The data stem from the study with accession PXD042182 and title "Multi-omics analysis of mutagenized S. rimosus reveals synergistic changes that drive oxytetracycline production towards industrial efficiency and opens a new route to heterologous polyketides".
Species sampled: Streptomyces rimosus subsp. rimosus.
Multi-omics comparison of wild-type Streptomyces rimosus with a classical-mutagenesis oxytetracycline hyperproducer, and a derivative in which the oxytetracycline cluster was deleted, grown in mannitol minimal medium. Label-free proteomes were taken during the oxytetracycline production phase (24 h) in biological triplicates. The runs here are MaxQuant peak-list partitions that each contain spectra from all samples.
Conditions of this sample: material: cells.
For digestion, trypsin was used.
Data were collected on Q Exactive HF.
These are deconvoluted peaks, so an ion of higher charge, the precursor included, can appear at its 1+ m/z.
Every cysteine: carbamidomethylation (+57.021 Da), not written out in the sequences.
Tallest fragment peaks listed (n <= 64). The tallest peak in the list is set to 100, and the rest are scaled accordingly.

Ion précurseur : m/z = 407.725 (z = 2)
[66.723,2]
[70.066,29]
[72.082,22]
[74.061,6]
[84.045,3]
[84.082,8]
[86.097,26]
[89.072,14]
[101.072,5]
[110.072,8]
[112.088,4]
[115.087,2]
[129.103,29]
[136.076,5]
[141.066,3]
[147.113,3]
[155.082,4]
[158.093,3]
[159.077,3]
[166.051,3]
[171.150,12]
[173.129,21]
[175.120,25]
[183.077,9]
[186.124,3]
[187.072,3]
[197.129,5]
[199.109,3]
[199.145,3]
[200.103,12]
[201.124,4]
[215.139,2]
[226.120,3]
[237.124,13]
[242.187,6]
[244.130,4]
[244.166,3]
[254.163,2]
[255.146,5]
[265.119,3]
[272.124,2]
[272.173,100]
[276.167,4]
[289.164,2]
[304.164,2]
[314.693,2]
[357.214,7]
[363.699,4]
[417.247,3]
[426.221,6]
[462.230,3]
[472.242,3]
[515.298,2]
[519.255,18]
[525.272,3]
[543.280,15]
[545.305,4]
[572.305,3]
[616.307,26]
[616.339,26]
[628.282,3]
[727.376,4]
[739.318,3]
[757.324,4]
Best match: ADLKDPR, 80%; or another sequence or form, 20%
Fragment ions:
[66.723,2] "none"
[70.066,29] "immonium P"
[72.082,22] "none"
[74.061,6] "none"
[84.045,3] "none"
[84.082,8] "immonium K-17"
[86.097,26] "immonium L/I"
[89.072,14] "none"
[101.072,5] "none"
[110.072,8] "none"
[112.088,4] "immonium R-17"
[115.087,2] "none"
[129.103,29] "none"
[136.076,5] "none"
[141.066,3] "none"
[147.113,3] "none"
[155.082,4] "none"
[158.093,3] "y1-17"
[159.077,3] "a2"
[166.051,3] "none"
[171.150,12] "none"
[173.129,21] "none"
[175.120,25] "y1"
[183.077,9] "none"
[186.124,3] "none"
[187.072,3] "b2"
[197.129,5] "none"
[199.109,3] "none"
[199.145,3] "none"
[200.103,12] "none"
[201.124,4] "none"
[215.139,2] "none"
[226.120,3] "none"
[237.124,13] "none"
[242.187,6] "none"
[244.130,4] "none"
[244.166,3] "none"
[254.163,2] "y2-18"
[255.146,5] "y2-17"
[265.119,3] "none"
[272.124,2] "none"
[272.173,100] "y2"
[276.167,4] "none"
[289.164,2] "none"
[304.164,2] "none"
[314.693,2] "y5^2+"
[357.214,7] "int(DLK)"
[363.699,4] "y6-17^2+"
[417.247,3] "none"
[426.221,6] "none"
[462.230,3] "none"
[472.242,3] "int(DLKD)"
[515.298,2] "y4"
[519.255,18] "none"
[525.272,3] "b5-18"
[543.280,15] "b5"
[545.305,4] "none"
[572.305,3] "none"
[616.307,26] "none"
[616.339,26] "none"
[628.282,3] "none"
[727.376,4] "none"
[739.318,3] "none"
[757.324,4] "none"